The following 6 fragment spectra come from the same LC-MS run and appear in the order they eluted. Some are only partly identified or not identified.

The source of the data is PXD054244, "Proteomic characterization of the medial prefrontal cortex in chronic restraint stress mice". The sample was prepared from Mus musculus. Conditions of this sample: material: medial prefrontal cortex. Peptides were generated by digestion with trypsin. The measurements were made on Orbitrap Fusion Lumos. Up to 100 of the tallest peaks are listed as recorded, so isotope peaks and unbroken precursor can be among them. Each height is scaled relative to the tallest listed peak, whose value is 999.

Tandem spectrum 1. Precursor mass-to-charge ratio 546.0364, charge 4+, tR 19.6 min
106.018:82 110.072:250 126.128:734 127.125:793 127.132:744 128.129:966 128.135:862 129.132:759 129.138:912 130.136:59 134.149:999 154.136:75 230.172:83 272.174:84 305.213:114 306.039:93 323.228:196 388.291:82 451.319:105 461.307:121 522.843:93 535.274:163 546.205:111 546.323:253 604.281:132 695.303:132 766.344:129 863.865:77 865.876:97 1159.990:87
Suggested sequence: none found

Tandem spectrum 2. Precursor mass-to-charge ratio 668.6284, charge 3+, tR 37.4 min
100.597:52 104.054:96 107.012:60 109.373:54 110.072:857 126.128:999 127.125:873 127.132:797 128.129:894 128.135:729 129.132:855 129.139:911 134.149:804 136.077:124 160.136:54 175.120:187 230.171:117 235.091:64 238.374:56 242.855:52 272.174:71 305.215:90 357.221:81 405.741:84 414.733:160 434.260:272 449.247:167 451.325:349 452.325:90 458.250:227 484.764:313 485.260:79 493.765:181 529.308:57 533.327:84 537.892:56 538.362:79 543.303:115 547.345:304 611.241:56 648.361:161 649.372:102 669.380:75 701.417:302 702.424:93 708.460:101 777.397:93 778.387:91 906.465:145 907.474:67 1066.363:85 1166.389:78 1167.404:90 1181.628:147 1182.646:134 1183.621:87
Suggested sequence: not identified

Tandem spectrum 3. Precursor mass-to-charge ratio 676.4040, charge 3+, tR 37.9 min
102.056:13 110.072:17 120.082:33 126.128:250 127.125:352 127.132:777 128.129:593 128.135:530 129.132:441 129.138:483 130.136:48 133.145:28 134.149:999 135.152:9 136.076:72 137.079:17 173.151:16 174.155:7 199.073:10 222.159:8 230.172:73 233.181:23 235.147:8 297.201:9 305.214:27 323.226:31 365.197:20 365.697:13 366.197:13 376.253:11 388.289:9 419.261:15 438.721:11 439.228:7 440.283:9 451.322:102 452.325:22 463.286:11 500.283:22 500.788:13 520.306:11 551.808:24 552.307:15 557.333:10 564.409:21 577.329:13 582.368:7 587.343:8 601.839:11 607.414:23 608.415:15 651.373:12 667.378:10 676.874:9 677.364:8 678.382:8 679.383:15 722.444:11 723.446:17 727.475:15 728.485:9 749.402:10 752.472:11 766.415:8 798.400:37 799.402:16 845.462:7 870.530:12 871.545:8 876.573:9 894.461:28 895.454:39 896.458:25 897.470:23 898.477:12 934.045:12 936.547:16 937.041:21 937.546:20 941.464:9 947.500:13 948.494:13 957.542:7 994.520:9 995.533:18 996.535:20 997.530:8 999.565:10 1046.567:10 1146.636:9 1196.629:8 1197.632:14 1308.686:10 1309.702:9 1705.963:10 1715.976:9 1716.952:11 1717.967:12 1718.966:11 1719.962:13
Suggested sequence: unidentified

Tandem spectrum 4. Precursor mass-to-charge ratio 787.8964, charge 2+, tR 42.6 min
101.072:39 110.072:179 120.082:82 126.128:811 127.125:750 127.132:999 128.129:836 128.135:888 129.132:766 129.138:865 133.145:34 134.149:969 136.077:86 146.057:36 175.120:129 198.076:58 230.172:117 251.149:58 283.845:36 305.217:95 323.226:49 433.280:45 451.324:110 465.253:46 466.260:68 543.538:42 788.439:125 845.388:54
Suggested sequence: unassigned

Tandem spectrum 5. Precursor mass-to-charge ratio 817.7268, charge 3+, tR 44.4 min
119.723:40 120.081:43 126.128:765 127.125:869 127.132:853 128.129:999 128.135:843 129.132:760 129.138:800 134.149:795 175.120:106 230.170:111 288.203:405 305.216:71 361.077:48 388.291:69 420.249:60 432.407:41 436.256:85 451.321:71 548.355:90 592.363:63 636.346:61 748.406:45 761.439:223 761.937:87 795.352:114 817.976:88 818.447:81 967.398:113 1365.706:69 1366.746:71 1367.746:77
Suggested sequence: no confident match

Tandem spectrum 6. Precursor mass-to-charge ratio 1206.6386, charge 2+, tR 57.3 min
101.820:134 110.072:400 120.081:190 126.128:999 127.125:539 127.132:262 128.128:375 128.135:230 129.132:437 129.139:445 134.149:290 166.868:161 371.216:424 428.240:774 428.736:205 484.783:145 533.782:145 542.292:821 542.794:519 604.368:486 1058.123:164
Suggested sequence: none found